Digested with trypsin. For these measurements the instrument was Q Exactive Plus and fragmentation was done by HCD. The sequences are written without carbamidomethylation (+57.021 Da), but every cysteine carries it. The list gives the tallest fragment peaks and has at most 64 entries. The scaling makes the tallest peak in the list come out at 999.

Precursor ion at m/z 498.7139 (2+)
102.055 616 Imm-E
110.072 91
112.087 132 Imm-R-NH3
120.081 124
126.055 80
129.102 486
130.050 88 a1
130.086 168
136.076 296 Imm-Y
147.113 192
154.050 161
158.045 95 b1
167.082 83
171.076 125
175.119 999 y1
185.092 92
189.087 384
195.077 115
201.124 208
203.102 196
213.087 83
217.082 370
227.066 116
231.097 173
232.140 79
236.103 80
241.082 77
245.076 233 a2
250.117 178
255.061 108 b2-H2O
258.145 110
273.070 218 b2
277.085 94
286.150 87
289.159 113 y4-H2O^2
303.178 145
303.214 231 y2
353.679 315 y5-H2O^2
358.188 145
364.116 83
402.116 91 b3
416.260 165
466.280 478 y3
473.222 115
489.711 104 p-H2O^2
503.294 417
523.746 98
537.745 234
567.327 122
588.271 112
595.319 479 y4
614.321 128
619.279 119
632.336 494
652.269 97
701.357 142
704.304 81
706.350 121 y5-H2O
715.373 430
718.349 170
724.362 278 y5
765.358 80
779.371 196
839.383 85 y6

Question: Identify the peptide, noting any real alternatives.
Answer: (+27.99)-EDEEYKR (probable, 85%) or none of these (outside chance, 15%)

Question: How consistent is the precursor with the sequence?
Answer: Computed m/z 498.7171, giving -6.4 ppm error.